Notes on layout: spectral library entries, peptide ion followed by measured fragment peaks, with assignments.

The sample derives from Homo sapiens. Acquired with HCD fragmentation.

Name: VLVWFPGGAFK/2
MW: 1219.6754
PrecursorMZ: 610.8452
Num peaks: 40
110.072 4
120.081 19 Imm-F
127.086 13
129.102 7 y1-H2O+
130.065 5
130.085 4 y1-NH3+
136.075 10
147.112 5 y1+
159.091 19 Imm-W
185.164 80 a2+
187.086 7
199.179 3
201.123 10
212.103 4 int(PGG)
213.159 100 b2+
239.094 4
255.143 3
258.159 13 int(VW-CO)
267.204 3
283.139 16 int(PGGA)
286.154 19 int(VW)
294.179 6 y2+
299.059 3
306.159 5 int(WF-CO)
312.227 10 b3+
334.153 4 int(WF)
355.069 11
402.212 10
422.237 3 y4+
430.207 13 int(PGGAF)
433.222 5 int(VWF)
448.216 4
479.259 5 y5+
558.304 6
576.312 94 y6+
705.370 5
723.380 43 y7+
909.458 29 y8+
978.430 3
1008.528 17 y9+
Estimated probability: 99%

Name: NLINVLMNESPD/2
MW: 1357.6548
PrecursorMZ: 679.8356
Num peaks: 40
185.092 2 int(SP)
200.140 7 a2+
228.135 10 b2+
231.098 100 y2+
244.094 3 int(NE)
318.130 15 y3+
327.203 3 int(INV)
331.125 4 int(NES)
341.219 10 b3+
441.245 3
455.263 5 b4+
462.166 4 int(MNES)
511.271 2
526.335 3 a5+
537.305 6 b5-NH3+
554.331 17 b5+
561.216 6 y5+
575.251 5
644.379 1
650.389 5 b6-NH3+
667.416 8 b6+
668.430 2
692.255 5 y6+
701.330 2
771.337 2
781.429 5 b7-NH3+
788.359 3
798.457 6 b7+
805.341 7 y7+
860.562 1
912.503 2 b8+
1018.456 2 y9+
1024.517 2 b9-NH3+
1030.562 3
1041.542 5 b9+
1094.527 2
1110.566 4 b10-H2O+
1111.552 7 b10-NH3+
1113.541 2
1128.574 9 b10+
Estimated probability: 99%